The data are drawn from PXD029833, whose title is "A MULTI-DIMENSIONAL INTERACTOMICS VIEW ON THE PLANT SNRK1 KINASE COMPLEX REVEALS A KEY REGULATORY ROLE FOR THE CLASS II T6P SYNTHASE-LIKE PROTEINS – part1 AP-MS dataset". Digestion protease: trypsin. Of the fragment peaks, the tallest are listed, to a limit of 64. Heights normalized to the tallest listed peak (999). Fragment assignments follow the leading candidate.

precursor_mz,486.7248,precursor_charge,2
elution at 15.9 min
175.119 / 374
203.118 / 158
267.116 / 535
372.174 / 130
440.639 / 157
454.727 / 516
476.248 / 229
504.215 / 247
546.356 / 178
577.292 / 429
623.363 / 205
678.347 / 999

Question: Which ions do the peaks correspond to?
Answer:
y1: 175.119
y4: 476.248
y5: 577.292
y6: 678.347
a2: 267.116
p-CH4SO^2: 454.727

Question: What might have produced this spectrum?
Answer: M[Oxidation]FTTTAER
Estimated confidence: confident, 99%
Close rivals: none found

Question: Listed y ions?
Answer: y1, y4, y5 and y6.